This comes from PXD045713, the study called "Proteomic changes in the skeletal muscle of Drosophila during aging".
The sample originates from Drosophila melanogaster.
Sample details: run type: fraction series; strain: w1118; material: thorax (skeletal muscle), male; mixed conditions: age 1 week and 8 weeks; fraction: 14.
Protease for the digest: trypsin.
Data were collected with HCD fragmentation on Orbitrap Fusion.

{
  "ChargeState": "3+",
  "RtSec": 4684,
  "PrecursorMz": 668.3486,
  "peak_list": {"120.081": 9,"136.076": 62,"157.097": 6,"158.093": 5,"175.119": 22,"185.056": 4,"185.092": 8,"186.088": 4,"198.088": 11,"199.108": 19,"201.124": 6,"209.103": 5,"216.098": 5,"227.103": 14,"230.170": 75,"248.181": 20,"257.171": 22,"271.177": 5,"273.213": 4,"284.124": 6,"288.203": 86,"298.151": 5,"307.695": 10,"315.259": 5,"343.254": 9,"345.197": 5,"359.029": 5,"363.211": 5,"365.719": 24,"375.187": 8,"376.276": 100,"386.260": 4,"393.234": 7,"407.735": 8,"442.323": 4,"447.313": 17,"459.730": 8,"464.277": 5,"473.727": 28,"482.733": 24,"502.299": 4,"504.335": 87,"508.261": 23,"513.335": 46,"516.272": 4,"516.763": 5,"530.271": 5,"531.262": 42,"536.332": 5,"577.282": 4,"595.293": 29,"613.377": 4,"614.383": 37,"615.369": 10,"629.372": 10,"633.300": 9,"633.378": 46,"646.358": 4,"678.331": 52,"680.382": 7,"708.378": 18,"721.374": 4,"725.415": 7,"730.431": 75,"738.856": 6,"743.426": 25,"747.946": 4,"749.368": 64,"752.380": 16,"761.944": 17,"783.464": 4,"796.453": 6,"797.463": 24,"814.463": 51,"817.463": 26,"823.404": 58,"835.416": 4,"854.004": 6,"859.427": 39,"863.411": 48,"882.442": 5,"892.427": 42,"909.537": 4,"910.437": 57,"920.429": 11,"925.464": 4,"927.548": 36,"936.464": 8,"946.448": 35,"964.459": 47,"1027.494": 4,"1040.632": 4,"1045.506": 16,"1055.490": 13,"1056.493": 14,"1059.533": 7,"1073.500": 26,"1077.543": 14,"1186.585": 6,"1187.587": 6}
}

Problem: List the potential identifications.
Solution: [+229.1629]-YDSIDSYLSPEGAK[+229.1629] - 99%

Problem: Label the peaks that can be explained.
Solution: 136.076 (imm(Y)), 230.170 (whole tag), 284.124 (int(PEG)), 365.719 (y5++), 376.276 (y1), 393.234 (b1), 447.313 (y2), 504.335 (y3), 508.261 (b2), 577.282 (b3-H2O), 595.293 (b3), 615.369 (y4-H2O), 633.378 (y4), 680.382 (a4), 708.378 (b4), 730.431 (y5), 817.463 (y6), 823.404 (b5), 882.442 (a6), 892.427 (b6-H2O), 910.437 (b6), 1045.506 (a7), 1055.490 (b7-H2O), 1056.493 (b7-H2O M+1), 1073.500 (b7), 1186.585 (b8), 1187.587 (b8 M+1)

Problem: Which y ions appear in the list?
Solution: y1, y2, y3, y4, y5 and y6.